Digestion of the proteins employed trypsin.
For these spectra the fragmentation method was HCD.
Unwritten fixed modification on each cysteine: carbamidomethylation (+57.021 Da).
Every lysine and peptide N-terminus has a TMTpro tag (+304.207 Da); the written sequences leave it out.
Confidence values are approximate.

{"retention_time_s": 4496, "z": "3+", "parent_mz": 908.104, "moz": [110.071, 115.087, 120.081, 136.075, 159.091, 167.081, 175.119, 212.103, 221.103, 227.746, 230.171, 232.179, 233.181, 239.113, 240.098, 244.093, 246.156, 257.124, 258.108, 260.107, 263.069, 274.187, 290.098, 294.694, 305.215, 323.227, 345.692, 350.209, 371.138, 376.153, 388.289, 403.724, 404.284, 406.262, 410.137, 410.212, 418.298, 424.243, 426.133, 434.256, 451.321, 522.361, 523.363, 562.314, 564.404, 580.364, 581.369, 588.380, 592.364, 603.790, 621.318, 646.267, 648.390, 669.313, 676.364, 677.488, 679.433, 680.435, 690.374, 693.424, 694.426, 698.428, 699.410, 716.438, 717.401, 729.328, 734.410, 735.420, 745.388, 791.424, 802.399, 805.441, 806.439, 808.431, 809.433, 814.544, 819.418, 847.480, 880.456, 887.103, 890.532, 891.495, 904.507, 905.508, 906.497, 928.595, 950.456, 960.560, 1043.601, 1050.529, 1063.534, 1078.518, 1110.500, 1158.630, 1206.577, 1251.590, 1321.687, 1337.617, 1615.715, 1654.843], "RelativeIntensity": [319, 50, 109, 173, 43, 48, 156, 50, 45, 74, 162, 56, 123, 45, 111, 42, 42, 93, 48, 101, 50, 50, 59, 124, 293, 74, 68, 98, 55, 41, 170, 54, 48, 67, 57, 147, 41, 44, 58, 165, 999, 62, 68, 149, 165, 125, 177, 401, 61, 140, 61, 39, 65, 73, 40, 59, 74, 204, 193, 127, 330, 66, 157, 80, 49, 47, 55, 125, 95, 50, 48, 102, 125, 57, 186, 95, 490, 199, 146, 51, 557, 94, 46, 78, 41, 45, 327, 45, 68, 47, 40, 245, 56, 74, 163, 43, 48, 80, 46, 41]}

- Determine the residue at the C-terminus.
  K (lysine).

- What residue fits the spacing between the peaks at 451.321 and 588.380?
  For a gap of 137.059, the match is histidine (H), with residue mass 137.059.

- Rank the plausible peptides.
  * EQQEMQQMYDM(ox)IMQHK	98%

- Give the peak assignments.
  451.321: y1
588.380: y2
294.694: y2^2
716.438: y3
847.480: y4
424.243: y4^2
960.560: y5
434.256: b1
562.314: b2
690.374: b3
819.418: b4
950.456: b5
1078.518: b6
1206.577: b7
1337.617: b8
1615.715: b10
698.428: y3-H2O
699.410: y3-NH3
350.209: y3-NH3^2
1043.601: y6-CH4SO
1158.630: y7-CH4SO
1321.687: y8-CH4SO
802.399: b4-NH3
406.262: a1
791.424: a4
1050.529: a6
376.153: int. DM(ox)I
410.137: int. MYD
426.133: int. YDM(ox)
110.071: imm H
136.075: imm Y
305.215: whole tag

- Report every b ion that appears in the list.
  b1, b2, b3, b4, b5, b6, b7, b8 and b10.

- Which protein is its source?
  SURP and G-patch domain-containing protein 1 (SUGP1, Q8IWZ8), residues 447 to 462.

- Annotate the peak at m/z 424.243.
  Identity of m/z 424.243: y4^2 - the last 4 residues (MQHK), charge 2+.

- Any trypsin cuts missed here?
  The peptide contains none.